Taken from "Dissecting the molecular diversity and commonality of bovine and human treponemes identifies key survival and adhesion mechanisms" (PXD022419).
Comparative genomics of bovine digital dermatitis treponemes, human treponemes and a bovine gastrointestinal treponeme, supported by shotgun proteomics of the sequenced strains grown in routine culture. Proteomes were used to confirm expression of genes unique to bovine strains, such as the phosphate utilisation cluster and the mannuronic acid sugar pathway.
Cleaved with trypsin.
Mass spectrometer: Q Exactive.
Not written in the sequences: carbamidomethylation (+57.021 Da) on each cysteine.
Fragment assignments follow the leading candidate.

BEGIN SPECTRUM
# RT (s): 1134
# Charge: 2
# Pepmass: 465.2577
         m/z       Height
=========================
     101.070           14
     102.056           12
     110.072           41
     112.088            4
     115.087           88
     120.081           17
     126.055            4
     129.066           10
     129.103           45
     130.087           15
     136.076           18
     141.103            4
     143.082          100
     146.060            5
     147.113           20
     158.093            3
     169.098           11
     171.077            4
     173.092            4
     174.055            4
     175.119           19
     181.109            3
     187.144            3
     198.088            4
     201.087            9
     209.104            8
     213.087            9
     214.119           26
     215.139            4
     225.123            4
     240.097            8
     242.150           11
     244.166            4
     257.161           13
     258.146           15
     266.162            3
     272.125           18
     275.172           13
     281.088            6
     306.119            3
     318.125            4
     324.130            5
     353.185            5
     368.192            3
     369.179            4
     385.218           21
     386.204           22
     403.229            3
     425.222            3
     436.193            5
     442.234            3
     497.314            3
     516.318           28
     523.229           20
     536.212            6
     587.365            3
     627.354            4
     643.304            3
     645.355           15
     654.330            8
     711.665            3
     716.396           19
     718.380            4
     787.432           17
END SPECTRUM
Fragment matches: 147.11 is y1 +K; 275.17 is y2 +Q; 403.23 is y3 +Q; 516.32 is y4 +L; 645.36 is y5 +E; 716.40 is y6 +A; 787.43 is y7 +A; 143.08 is b2 +AA; 214.12 is b3 +A; 129.10 is y1-H2O; 130.09 is y1-NH3; 257.16 is y2-H2O; 258.15 is y2-NH3; 386.20 is y3-NH3; 627.35 is y5-H2O; 385.22 is y7-H2O²⁺; 115.09 is a2; 173.09 is int. AE-CO; 201.09 is int. AE; 242.15 is int. LQ; 272.13 is int. AAE; 442.23 is int. AELQ; 101.07 is Imm-Q; 102.06 is Imm-E
Rank 1: AAAAELQQK (99%)
Modified residues: none; Neutral mass: 928.501 Da; Order not shown by the fragments: none